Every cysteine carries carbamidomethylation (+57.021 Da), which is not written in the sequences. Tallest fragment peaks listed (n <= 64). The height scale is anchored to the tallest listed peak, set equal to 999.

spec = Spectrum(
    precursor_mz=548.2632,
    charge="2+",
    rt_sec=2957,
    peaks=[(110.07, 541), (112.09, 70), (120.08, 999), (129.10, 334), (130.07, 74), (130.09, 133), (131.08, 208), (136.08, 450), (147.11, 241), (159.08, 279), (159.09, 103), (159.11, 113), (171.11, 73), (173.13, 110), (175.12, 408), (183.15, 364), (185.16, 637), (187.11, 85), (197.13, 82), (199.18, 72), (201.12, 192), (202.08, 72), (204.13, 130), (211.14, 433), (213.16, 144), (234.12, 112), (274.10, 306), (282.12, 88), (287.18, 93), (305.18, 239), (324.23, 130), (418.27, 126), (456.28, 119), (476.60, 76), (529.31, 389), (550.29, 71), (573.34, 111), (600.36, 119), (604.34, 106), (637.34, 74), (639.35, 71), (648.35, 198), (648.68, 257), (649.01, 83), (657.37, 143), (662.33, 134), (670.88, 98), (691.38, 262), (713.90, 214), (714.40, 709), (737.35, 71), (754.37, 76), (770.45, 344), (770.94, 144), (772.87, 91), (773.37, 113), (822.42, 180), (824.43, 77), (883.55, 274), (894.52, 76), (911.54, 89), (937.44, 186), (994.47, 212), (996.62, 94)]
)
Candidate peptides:
- TGDMSWLTGK | 0.90
Chemical formula: C47H74N12O16S
Calculated monoisotopic mass: 1094.5066 Da
Mass error: +4.7 ppm
Share of listed intensity explained: 25%
Backbone bonds with an ion: 9 of 9
Residues whose order the peaks leave open: none
Annotation:
* 129.10 = y1-H2O
* 274.10 = b3
* 159.08 = b2
* 691.38 = y6
* 147.11 = y1
* 305.18 = y3
* 994.47 = y9
* 131.08 = a2
* 937.44 = y8
* 822.42 = y7
* 130.09 = y1-NH3
* 204.13 = y2
* 418.27 = y4
* 604.34 = y5
* 159.09 = immonium W
* 187.11 = y2-NH3

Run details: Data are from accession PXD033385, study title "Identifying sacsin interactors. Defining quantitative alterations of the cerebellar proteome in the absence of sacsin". Organisms in this study: Homo sapiens and Mus musculus. Digestion of the proteins employed trypsin. Fragmentation was done with HCD.